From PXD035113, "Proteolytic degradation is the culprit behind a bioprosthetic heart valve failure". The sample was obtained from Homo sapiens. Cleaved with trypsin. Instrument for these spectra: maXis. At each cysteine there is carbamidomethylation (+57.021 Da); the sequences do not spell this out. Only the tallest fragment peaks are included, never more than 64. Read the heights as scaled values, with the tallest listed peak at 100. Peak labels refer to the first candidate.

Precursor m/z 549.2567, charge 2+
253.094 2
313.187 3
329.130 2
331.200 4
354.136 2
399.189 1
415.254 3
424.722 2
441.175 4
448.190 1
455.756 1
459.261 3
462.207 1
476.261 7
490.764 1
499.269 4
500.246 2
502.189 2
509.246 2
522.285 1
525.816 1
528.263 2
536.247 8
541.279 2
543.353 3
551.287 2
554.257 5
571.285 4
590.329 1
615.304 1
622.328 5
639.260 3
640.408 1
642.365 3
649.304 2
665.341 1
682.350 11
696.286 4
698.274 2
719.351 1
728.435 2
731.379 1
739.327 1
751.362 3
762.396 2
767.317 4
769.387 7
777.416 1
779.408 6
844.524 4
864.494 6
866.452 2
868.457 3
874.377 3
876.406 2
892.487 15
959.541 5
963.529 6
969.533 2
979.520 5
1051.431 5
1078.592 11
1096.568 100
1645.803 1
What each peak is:
y3: 331.200
y5: 459.261
y6: 622.328
y7: 769.387
y8: 868.457
b3: 329.130
b5: 639.260
b6: 696.286
b7: 767.317
y3-18: 313.187
a7: 739.327
Candidate peptides:
1. CS[Dehydrated]VFYGAPSK - tentative, 40%